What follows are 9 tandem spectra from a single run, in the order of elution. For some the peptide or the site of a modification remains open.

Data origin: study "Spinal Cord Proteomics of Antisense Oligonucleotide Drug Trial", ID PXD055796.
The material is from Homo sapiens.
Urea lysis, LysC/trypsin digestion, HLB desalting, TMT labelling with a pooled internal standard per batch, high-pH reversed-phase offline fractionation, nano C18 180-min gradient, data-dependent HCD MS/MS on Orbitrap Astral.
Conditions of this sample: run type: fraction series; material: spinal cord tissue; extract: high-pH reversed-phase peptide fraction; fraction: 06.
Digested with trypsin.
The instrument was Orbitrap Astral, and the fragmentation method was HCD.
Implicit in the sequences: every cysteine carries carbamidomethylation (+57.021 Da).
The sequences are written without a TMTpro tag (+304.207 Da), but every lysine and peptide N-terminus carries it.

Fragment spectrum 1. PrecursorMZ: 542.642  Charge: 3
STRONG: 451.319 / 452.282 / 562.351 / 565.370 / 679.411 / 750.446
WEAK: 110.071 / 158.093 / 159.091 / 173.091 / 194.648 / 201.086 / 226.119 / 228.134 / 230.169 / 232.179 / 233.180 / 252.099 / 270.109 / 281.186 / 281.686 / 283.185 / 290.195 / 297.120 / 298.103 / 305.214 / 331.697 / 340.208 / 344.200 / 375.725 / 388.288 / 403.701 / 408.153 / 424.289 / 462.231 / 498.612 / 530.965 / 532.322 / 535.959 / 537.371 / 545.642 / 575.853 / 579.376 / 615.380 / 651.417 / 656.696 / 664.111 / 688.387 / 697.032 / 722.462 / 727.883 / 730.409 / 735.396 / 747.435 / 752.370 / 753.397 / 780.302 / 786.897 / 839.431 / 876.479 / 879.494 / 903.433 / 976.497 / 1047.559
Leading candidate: FLNAEN[-17.0265]AQK
Assignment confidence: moderate, 70%
Competing matches: none in contention
Measured neutral mass: 1624.904 Da
Identified fragments: 451.319 y1, 579.376 y2, 290.195 y2++, 747.435 y4, 876.479 y5, 452.282 b1, 565.370 b2, 679.411 b3, 750.446 b4, 879.494 b5, 976.497 b6, 1047.559 b7, 562.351 y2-NH3, 730.409 y4-NH3, 424.289 a1, 537.371 a2, 651.417 a3, 173.091 AE-CO internal, 201.086 AE internal, 228.134 LN internal, 297.120 N[-17.0265]AQ internal, 298.103 AEN[-17.0265] internal, 305.214 whole tag

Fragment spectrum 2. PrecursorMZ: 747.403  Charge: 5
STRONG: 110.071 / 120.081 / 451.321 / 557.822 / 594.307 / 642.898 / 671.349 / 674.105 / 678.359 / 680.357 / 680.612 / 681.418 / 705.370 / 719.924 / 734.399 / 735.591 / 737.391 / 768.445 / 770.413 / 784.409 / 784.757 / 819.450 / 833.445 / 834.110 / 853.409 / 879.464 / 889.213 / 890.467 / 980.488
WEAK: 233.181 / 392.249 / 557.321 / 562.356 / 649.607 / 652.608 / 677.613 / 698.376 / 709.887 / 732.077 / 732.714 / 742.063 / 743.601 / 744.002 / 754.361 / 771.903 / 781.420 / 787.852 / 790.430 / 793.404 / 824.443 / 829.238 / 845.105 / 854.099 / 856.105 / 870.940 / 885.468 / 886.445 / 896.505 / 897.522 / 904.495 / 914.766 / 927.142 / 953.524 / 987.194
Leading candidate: SSDSKPPSCSERPLTLFHTVQSTEK at M+2
Assignment confidence: high, 90%
Competing matches: none in contention
Molecular formula: C143[13C]21H267N37[15N]6O52S; Monoisotopic mass: 3729.9818 Da; Species: Homo sapiens; Measured neutral mass: 3731.979 Da (M+2 peak)
Identified fragments: 451.321 y1, 681.418 y3, 768.445 y4, 896.505 y5, 392.249 b1, 594.307 b3, 557.321 b5++, 833.445 b17+++, 562.356 y2-H2O, 879.464 y5-NH3, 743.601 p-NH3^5, 110.071 imm. H, 120.081 imm. F, 557.822 b5++ M+1

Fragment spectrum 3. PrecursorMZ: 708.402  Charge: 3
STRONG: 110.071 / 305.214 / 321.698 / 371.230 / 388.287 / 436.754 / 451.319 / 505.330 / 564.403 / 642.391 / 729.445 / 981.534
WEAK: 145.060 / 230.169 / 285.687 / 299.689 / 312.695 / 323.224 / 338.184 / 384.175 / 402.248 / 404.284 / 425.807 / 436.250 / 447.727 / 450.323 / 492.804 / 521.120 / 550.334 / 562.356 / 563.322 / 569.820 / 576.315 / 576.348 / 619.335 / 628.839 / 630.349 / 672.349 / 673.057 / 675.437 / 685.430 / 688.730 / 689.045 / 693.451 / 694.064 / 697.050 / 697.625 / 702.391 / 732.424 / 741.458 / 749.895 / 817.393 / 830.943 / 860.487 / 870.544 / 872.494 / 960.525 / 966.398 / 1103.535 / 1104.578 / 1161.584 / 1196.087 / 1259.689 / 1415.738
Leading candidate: VTHVMIRCQ[+0.9840]ELK
Assignment confidence: high, 85%
Competing matches: none in contention
Molecular formula: C80[13C]14H161N21[15N]4O25S2; Monoisotopic mass: 2122.1888 Da; Species: Homo sapiens; Measured neutral mass: 2122.184 Da
Identified fragments: 451.319 y1, 564.403 y2, 693.451 y3, 569.820 y6++, 404.284 b1, 505.330 b2, 642.391 b3, 321.698 b3++, 741.458 b4, 371.230 b4++, 872.494 b5, 436.754 b5++, 675.437 y3-H2O, 312.695 b3-H2O++, 702.391 p-H2O+++, 338.184 THV internal, 110.071 imm. H, 305.214 whole tag

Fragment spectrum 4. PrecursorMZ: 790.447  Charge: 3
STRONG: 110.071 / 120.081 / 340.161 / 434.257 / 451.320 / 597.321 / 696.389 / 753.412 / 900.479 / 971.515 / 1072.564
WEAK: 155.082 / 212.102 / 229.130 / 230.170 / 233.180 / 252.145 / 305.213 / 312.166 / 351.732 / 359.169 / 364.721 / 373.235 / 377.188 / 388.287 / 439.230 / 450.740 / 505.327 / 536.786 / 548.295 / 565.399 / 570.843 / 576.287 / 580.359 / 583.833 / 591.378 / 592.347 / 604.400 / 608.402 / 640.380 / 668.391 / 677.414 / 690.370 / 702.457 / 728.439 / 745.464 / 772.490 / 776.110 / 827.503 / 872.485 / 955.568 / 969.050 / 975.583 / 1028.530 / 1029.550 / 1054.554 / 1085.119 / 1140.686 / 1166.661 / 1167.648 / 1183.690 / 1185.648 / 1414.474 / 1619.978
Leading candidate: EYVGFATLPNQ[+0.9840]VHRK at M+1
Assignment confidence: moderate, 70%
Competing matches: EYVGFATLPN[+0.9840]QVHRK at M+1 - very low, 15%
Species: Homo sapiens; Measured neutral mass: 2368.319 Da (M+1 peak)
Identified fragments (top candidate): 451.320 y1, 1183.690 y7, 592.347 y7++, 434.257 b1, 597.321 b2, 696.389 b3, 753.412 b4, 900.479 b5, 971.515 b6, 1072.564 b7, 1185.648 b8, 955.568 y5-NH3, 1166.661 y7-NH3, 583.833 y7-NH3++, 640.380 y8-NH3++, 1054.554 b7-H2O, 1167.648 b8-H2O, 668.391 a3, 872.485 a5, 212.102 PN internal, 110.071 imm. H, 120.081 imm. F, 305.213 whole tag

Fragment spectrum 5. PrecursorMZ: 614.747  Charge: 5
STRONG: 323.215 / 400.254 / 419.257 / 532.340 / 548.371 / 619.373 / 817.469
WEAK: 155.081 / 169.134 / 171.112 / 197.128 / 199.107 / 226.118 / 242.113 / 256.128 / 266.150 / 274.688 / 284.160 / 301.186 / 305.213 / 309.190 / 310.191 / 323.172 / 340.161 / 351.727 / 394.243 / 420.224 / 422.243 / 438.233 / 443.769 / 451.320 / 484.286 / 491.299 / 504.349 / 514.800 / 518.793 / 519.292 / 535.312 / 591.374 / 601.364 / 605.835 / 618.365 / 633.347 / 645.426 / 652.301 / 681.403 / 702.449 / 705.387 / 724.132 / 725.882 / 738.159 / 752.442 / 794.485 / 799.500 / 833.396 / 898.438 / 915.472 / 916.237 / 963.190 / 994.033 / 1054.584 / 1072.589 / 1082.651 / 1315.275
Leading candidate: NLSPTPASPNQGPPPQVPVSPGPPK at M+1
Assignment confidence: very high, 99%
Competing matches: none in contention
Molecular formula: C126[13C]14H224N32[15N]4O40; Monoisotopic mass: 3067.6952 Da; Species: Homo sapiens; Measured neutral mass: 3068.699 Da (M+1 peak)
Identified fragments: 451.320 y1, 548.371 y2, 274.688 y2++, 645.426 y3, 323.215 y3++, 702.449 y4, 351.727 y4++, 799.500 y5, 400.254 y5++, 443.769 y6++, 1082.651 y8, 752.442 y12++, 419.257 b1, 532.340 b2, 619.373 b3, 817.469 b5, 1072.589 b8, 601.364 b3-H2O, 1054.584 b8-H2O, 504.349 a2, 155.081 GP internal, 169.134 VP-CO internal, 171.112 PT-CO internal, 197.128 VP internal, 199.107 PT internal, 226.118 PQ internal, 242.113 SPG internal, 256.128 PAS internal, 266.150 PVS-H2O internal, 284.160 PVS internal, 323.172 PPQ internal, 340.161 PNQ internal, 420.224 PPPQ internal, 438.233 PVSPG internal, 519.292 PPPQV internal, 618.365 PPQVPV internal, 305.213 whole tag

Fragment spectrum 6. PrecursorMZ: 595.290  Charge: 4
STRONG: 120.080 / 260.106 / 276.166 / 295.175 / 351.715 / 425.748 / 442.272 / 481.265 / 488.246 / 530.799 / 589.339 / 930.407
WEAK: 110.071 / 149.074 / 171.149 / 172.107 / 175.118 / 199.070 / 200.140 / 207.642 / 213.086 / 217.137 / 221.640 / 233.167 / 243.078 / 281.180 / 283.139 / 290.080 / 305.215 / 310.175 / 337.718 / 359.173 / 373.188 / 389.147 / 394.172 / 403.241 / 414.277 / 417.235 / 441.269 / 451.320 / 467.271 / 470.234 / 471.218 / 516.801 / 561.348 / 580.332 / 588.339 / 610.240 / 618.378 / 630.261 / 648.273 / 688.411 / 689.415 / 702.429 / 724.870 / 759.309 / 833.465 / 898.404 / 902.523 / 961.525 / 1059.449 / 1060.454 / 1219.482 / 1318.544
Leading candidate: not identified
Measured neutral mass: 2377.131 Da

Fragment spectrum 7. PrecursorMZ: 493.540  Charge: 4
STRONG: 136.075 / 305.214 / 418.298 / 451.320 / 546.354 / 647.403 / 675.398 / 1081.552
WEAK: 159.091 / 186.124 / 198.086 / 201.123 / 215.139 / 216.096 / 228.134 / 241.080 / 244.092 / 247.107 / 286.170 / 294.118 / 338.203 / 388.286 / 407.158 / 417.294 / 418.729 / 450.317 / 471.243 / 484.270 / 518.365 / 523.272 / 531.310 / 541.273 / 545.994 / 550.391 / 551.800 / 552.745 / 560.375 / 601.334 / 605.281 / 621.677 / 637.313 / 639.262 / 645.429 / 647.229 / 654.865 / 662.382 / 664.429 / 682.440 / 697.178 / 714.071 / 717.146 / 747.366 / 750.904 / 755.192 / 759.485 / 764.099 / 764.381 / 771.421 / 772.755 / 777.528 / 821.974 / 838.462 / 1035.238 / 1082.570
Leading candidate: LQEYQDLLNVK
Assignment confidence: very high, 99%
Competing matches: none in contention
Molecular formula: C77[13C]14H149N17[15N]4O26; Monoisotopic mass: 1970.1334 Da; Species: Homo sapiens; Measured neutral mass: 1970.131 Da
Identified fragments: 451.320 y1, 550.391 y2, 664.429 y3, 777.528 y4, 418.298 b1, 546.354 b2, 675.398 b3, 838.462 b4, 1081.552 b6, 518.365 a2, 647.403 a3, 216.096 QD-CO internal, 228.134 LN internal, 244.092 QD internal, 407.158 YQD internal, 136.075 imm. Y, 305.214 whole tag

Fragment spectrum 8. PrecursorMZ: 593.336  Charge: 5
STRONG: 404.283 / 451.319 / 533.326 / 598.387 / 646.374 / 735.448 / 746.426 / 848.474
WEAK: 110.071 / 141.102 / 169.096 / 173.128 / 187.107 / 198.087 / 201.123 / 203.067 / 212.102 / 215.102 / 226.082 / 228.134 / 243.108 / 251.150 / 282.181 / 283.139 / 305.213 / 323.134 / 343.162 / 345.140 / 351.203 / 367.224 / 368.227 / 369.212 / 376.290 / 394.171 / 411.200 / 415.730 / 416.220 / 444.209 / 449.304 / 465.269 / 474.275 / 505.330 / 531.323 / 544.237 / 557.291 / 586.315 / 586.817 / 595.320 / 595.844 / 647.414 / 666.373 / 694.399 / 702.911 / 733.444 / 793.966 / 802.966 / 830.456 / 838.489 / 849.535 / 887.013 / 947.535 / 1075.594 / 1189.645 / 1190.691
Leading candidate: VELSDVQNPAISITENVLHFK at M+1
Assignment confidence: very high, 99%
Competing matches: none in contention
Molecular formula: C121[13C]14H219N29[15N]4O40; Monoisotopic mass: 2960.6468 Da; Species: Homo sapiens; Measured neutral mass: 2961.644 Da (M+1 peak)
Identified fragments: 451.319 y1, 598.387 y2, 735.448 y3, 368.227 y3++, 531.323 y6++, 1190.691 y7, 595.844 y7++, 646.374 y8++, 702.911 y9++, 746.426 y10++, 802.966 y11++, 838.489 y12++, 887.013 y13++, 404.283 b1, 533.326 b2, 733.444 b4, 848.474 b5, 947.535 b6, 1075.594 b7, 1189.645 b8, 694.399 y9-NH3++, 793.966 y11-H2O++, 830.456 b5-H2O, 376.290 a1, 505.330 a2, 141.102 PA-CO internal, 169.096 PA internal, 173.128 LS-CO internal, 187.107 DV-CO internal, 201.123 LS internal, 203.067 SD internal, 212.102 NP internal, 215.102 DV internal, 228.134 VQ internal, 243.108 QN internal, 251.150 LH internal, 282.181 PAI internal, 283.139 NPA internal, 343.162 DVQ internal, 345.140 TEN internal, 369.212 PAIS internal, 411.200 QNPA internal, 444.209 TENV internal, 110.071 imm. H, 305.213 whole tag

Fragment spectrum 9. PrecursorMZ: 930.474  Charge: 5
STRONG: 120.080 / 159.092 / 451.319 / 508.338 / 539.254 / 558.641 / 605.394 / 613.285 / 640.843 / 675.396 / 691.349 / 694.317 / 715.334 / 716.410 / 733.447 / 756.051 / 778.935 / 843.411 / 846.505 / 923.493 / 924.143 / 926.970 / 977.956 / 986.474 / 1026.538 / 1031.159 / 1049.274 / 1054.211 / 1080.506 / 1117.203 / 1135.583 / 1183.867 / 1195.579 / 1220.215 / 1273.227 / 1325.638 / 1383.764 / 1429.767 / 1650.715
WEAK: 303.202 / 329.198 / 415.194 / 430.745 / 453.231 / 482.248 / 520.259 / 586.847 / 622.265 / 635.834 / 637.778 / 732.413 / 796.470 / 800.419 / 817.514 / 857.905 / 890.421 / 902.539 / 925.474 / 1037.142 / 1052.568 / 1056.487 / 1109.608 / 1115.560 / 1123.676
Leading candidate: SPVSGILFNNEMDDFSSPSITNEFGVPPSPANFIQPGK at M+3
Assignment confidence: low, 55%
Competing matches: none in contention
Measured neutral mass: 4647.334 Da (M+3 peak)
Identified fragments: 451.319 y1, 508.338 y2, 605.394 y3, 303.202 y3++, 733.447 y4, 778.935 y12++, 675.396 b4, 732.413 b5, 716.410 y4-NH3, 120.080 imm. F